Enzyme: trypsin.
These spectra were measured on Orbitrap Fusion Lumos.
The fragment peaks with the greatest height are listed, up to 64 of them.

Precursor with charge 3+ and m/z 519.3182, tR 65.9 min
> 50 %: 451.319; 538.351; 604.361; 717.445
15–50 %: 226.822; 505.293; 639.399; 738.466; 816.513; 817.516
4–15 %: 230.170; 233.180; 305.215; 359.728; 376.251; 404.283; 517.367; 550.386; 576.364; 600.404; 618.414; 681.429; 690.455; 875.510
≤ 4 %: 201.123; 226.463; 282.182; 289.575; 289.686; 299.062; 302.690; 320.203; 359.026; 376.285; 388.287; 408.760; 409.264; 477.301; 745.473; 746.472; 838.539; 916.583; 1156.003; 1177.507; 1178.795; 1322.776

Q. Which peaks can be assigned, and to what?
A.
ion	m/z
y1 +K[TMTpro]	451.319
y2 +V	550.386
y3 +M	681.429
b1 +[TMTpro]-V	404.283
b2 +L	517.367
b3 +T	618.414
b4 +Q	746.472
b5 +E	875.510
b3-H2O	600.404
a1	376.285
cleaved tag	305.215

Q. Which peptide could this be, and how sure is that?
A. [TMTpro]-VLTQEMVK[TMTpro], firm
Probable second peptide in the scan: [TMTpro]-AEVLVVTSK[TMTpro], charge 3, m/z 518.66; its peaks: b2 505.293, y2 538.351, b3 604.361, y3 639.399, b4 717.445, y4 738.466, b5 816.513